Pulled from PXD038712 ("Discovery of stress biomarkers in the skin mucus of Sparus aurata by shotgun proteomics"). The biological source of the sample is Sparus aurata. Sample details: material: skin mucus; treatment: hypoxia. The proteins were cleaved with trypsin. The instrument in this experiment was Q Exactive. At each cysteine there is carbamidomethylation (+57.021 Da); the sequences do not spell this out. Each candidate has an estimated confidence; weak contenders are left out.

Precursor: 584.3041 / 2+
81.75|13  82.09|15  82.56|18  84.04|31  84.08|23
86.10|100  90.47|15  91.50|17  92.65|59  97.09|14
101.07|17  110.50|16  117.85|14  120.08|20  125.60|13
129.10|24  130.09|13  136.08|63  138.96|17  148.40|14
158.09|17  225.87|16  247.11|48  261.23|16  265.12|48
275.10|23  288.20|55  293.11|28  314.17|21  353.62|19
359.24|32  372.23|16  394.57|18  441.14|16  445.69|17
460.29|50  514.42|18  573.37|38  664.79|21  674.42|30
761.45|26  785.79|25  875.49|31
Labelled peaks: 288.20 (y2); 359.24 (y3); 460.29 (y4); 573.37 (y5); 674.42 (y6); 761.45 (y7); 875.49 (y8); 293.11 (b2); 158.09 (y1-NH3); 372.23 (y7-H2O²⁺); 275.10 (b2-H2O); 265.12 (a2); 84.04 (imm E-H2O); 86.10 (imm L/I); 136.08 (imm Y)
Best candidate: EYNSTITALR, 0.99
Mods: none
Molecular formula: C50H82N14O18
Calculated mass: 1166.5932 Da
Precursor mass error: +0.4 ppm
Share of listed intensity explained: 51%
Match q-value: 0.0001
Source protein: Desmoplakin b (LOC115591463, A0A671W820)
Residues: 1293-1302
Precursor neutral mass: 1166.594 Da
Order not shown by the fragments: E1-Y2, L9-R10